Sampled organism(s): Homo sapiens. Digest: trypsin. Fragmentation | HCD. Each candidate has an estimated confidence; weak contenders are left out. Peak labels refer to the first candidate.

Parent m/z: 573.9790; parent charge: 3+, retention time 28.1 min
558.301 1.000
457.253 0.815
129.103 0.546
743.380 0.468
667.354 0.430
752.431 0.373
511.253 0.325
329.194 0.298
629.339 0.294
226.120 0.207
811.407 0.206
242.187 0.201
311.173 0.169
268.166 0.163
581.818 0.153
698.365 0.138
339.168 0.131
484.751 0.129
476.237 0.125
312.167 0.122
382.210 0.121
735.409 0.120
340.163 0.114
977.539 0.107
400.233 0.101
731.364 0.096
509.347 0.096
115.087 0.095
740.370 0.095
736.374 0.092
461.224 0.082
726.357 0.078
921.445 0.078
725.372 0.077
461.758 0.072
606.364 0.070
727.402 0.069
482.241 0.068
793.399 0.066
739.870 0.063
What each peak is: y3 +PGR = 329.194; y4 +A = 400.233; y5 +G = 457.253; y6 +T = 558.301; y7 +A = 629.339; y8 +N = 743.380; y10^2 +PQ = 484.751; y14^2 = 739.870; b2 +KL = 242.187; b4 +PK(ac) = 509.347; b6 +NE = 752.431; b8 +PQ = 977.539; b10^2 +NA = 581.818; y3-NH3 = 312.167; y8-H2O = 725.372; y8-NH3 = 726.357; y10-NH3^2 = 476.237; y14-NH3^2 = 731.364; b5-NH3 = 606.364; b6-NH3 = 735.409; b14-NH3^2 = 736.374; internal PQ = 226.120; internal PK(ac) = 268.166; internal PQN = 340.163; internal PK(ac)N = 382.210; internal PK(ac)NE = 511.253; y14^2+i = 740.370
Assignment: KLPK(ac)NEPQNATGAPGR
Conf.: 0.85
Could also be: (ac)-KLPKNEPQNATGAPGR, 0.15
The peaks do not settle the modification site.
Mass error: +5.1 ppm
Matched intensity: 73%
Backbone bonds with an ion: 9 of 15
Species: Homo sapiens
Order not fixed by the main ion series: K1-L2, P3-K4, N5-E6, P7-Q8, P14-R16